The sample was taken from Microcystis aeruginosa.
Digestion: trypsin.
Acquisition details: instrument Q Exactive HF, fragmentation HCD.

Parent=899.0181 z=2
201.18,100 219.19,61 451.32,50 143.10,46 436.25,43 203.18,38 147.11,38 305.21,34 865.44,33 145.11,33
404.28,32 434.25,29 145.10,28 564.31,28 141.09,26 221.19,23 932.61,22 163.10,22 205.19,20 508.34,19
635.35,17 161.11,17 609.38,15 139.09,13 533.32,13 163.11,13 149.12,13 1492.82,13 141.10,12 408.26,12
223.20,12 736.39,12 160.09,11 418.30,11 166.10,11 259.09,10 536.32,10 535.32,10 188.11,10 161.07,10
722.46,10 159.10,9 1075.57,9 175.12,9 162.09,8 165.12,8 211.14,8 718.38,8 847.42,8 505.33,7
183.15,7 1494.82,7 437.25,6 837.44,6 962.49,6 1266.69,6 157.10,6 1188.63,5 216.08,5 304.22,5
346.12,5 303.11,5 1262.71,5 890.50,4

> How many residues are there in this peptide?
11 amino acid residues.

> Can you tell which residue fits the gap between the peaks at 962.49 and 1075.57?
Between the peaks lies a gap of 113.08, matching leucine or isoleucine (L/I), for which the residue mass is 113.08.

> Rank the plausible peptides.
[iTRAQ8plex]-MQATEPILTGK[iTRAQ8plex]
Match confidence: 0.99
Not ruled out: -

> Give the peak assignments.
whole tag (305.21), a1 (408.26), b1 (436.25), y1 (451.32), y2 (508.34), a2 (536.32), b2 (564.31), y3 (609.38), b3 (635.35), b4-H2O (718.38), y4 (722.46), b4 (736.39), a5 (837.44), b5-H2O (847.42), b5 (865.44), prec-NH3^2 (890.50), y6 (932.61), b6 (962.49), b7 (1075.57)

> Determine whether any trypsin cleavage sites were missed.
No, none.

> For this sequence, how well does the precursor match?
That is an error of -6.2 ppm, since the calculated m/z is 899.0236.